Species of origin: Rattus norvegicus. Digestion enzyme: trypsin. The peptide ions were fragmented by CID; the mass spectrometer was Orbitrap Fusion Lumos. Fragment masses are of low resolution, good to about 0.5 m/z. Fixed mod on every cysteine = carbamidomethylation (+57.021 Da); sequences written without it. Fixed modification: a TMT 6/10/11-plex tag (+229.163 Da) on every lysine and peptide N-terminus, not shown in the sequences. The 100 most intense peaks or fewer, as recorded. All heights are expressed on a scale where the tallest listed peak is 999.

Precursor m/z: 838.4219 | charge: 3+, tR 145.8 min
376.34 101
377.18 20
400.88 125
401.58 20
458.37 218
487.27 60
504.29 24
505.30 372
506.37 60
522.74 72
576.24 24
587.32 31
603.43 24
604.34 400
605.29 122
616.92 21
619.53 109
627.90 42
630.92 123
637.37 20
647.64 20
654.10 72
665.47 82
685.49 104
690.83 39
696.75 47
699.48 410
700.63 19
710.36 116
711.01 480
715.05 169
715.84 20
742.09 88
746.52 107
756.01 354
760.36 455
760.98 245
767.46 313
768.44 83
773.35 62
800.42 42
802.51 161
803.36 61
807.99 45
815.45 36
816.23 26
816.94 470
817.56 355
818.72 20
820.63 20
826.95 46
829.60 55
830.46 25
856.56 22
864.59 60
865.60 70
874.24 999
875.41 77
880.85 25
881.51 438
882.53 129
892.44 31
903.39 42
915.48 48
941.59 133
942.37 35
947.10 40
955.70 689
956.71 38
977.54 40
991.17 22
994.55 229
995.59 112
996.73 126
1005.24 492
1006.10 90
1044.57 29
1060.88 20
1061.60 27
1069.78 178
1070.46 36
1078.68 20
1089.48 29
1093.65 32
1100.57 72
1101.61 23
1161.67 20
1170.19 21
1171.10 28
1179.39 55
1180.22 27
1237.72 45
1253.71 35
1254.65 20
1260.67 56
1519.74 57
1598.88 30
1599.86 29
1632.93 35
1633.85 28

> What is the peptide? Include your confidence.
LRGEDDESECVINYVEK 99%

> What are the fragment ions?
- 376.34: y1+
- 377.18: y1+ M+1
- 400.88: b5++
- 458.37: b6++
- 487.27: y2-H2O+
- 505.30: y2+
- 506.37: y2+ M+1
- 522.74: b7++
- 587.32: y3-NH3+
- 604.34: y3+
- 605.29: y3+ M+1
- 630.92: b9++
- 685.49: b4+
- 711.01: b10++
- 760.36: b11++
- 767.46: y4+
- 768.44: y4+ M+1
- 800.42: b5+
- 816.94: b12++
- 874.24: b13++
- 881.51: y5+
- 882.53: y5+ M+1
- 915.48: b6+
- 955.70: b14++
- 977.54: y6-NH3+
- 994.55: y6+
- 995.59: y6+ M+1
- 1005.24: b15++
- 1044.57: b7+
- 1069.78: b16++
- 1093.65: y7+
- 1253.71: y8+
- 1254.65: y8+ M+1
- 1260.67: b9+
- 1519.74: b11+
- 1598.88: y11+
- 1599.86: y11+ M+1

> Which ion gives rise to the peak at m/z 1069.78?
m/z 1069.78 is assigned as b16++, that is, the first 16 residues (LRGEDDESECVINYVE), charge 2+.